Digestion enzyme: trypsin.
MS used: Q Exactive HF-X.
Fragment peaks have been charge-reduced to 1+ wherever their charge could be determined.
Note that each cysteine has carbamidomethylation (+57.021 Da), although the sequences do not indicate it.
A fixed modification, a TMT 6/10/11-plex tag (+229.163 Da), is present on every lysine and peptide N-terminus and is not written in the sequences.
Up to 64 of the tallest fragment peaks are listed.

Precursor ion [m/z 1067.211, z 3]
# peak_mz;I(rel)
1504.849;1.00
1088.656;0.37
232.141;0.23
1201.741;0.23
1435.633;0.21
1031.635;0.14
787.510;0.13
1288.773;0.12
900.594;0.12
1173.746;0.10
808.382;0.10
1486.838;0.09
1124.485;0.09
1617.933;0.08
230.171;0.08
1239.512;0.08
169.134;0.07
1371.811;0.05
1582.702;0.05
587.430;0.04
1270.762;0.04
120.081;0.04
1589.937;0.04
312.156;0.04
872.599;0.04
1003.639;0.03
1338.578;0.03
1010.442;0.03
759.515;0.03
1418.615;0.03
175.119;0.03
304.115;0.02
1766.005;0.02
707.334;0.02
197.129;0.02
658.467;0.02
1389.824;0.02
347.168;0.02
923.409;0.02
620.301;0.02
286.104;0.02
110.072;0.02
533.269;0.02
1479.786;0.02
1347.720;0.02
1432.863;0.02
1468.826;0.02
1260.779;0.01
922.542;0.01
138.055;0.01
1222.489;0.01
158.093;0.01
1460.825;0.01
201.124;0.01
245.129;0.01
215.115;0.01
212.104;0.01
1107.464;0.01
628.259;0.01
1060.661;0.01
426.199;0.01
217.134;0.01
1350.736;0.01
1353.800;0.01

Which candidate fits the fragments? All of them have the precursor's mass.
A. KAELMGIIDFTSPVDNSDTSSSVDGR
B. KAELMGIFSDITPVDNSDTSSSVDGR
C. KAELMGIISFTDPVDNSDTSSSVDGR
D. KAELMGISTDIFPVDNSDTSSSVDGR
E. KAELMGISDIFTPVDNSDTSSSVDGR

Answer: D (KAELMGISTDIFPVDNSDTSSSVDGR).

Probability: 99%
Peak assignments: 120.081 is imm F, 158.093 is y1-NH3, 169.134 is int. PV-CO, 175.119 is y1, 197.129 is int. PV, 201.124 is int. IS, 215.115 is y2-NH3, 217.134 is int. FP-CO, 230.171 is cleaved tag, 232.141 is y2, 245.129 is int. FP, 286.104 is int. STD-H2O, 304.115 is int. STD, 312.156 is int. PVD, 347.168 is y3, 426.199 is int. PVDN, 533.269 is y5, 587.430 is b1, 620.301 is y6, 628.259 is int. PVDNSD, 658.467 is b2, 707.334 is y7, 759.515 is a3, 787.510 is b3, 808.382 is y8, 872.599 is a4, 900.594 is b4, 923.409 is y9, 1003.639 is a5, 1010.442 is y10, 1031.635 is b5, 1060.661 is a6, 1088.656 is b6, 1107.464 is y11-NH3, 1124.485 is y11, 1173.746 is a7, 1201.741 is b7, 1222.489 is y12-NH3, 1239.512 is y12, 1260.779 is a8, 1270.762 is b8-H2O, 1288.773 is b8, 1338.578 is y13, 1371.811 is b9-H2O, 1389.824 is b9, 1418.615 is y14-NH3, 1435.633 is y14, 1486.838 is b10-H2O, 1504.849 is b10, 1582.702 is y15, 1589.937 is a11, 1617.933 is b11